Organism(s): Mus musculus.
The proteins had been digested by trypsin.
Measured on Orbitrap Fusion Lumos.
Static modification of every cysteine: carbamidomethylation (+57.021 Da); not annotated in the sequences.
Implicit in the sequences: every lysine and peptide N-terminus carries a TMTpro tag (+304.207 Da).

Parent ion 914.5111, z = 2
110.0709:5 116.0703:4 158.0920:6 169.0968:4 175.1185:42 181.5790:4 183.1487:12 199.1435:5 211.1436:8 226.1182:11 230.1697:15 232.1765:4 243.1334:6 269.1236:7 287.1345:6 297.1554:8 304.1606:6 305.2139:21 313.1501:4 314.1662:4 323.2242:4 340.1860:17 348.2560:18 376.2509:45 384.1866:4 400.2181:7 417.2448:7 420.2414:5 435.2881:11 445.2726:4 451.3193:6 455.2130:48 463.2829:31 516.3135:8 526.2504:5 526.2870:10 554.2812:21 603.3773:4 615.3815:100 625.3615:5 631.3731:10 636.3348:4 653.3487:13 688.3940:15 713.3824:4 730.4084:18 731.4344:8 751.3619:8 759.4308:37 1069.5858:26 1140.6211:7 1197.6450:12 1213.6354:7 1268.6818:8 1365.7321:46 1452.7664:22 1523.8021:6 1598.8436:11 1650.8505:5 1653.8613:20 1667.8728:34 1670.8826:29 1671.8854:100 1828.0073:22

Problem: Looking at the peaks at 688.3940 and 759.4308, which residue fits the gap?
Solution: A gap of 71.0368 fits alanine (A), residue mass 71.0371.

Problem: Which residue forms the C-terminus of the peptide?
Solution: Arginine (R)

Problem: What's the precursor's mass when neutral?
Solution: With 1.00728 as the proton mass, (m/z − 1.00728) × 2 = 1827.008 Da.

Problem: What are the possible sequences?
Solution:
1) ASPAGAPLEDVVIER - 0.99

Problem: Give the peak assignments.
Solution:
y(1) +R 175.1185
y(2) +E 304.1606
y(3) +I 417.2448
y(4) +V 516.3135
y(5) +V 615.3815
y(6) +D 730.4084
y(9) +PLE 1069.5858
y(10) +A 1140.6211
y(11) +G 1197.6450
y(12) +A 1268.6818
y(13) +P 1365.7321
y(14) +S 1452.7664
b(1) +A 376.2509
b(2) +S 463.2829
b(4) +PA 631.3731
b(5) +G 688.3940
b(6) +A 759.4308
b(10) 1213.6354
y(1)-17 158.0920
y(2)-17 287.1345
y(3)-17 400.2181
y(6)-17 713.3824
y(9)-18^2 526.2870
b(2)-18 445.2726
a(1) 348.2560
a(2) 435.2881
a(4) 603.3773
a(6) 731.4344
p 1828.0073
PA internal 169.0968
PL-28 internal 183.1487
VV internal 199.1435
PL internal 211.1436
PAG internal 226.1182
LE internal 243.1334
PAGA internal 297.1554
SPAG internal 313.1501
PLE internal 340.1860
PLED internal 455.2130
PLEDV internal 554.2812
PLEDVV internal 653.3487
cleaved tag 305.2139